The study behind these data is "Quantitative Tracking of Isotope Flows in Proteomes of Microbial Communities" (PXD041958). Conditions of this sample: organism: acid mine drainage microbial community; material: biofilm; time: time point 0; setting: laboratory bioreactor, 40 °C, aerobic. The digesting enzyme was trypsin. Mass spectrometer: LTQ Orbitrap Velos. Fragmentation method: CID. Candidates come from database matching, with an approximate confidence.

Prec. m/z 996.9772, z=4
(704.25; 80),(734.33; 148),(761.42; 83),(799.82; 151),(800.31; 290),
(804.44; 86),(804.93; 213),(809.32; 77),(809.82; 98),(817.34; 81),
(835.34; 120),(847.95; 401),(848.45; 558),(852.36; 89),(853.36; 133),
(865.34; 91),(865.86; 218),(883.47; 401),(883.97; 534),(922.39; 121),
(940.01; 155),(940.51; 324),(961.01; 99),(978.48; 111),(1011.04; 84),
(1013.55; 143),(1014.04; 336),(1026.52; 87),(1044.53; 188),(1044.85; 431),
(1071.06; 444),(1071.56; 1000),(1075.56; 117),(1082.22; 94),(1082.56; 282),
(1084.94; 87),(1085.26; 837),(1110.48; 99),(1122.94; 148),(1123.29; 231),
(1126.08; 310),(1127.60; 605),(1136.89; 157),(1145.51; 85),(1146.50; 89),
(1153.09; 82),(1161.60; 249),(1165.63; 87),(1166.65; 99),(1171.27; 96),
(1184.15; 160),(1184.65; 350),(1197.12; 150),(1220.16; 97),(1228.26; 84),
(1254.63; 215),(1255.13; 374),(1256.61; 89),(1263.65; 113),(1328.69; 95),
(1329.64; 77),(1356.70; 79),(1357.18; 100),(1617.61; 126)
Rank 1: STN[Deamidated]GDTYLGGDDFDSALIDFIASSYLQEAGIDLKKDK selected as M+1 (0.70); else STN[Deamidated]GDTYLGGDDFDSALIDFIASSYLQ[Deamidated]EAGIDLKKDK (0.15); else something unlisted (0.15)
Peaks accounted for for the leading candidate:
804.44,y14 2+
835.34,b8-H2O
847.95,y15 2+
848.45,y15 2+ isotope
853.36,b8
883.47,y16 2+
883.97,y16 2+ isotope
940.01,y17 2+
940.51,y17 2+ isotope
1013.55,y18 2+
1014.04,y18 2+ isotope
1044.53,y29 3+
1071.06,y19 2+
1071.56,y19 2+ isotope
1082.22,y30 3+
1082.56,y30 3+ isotope
1127.60,y20 2+
1184.15,y21 2+
1184.65,y21 2+ isotope
1617.61,b16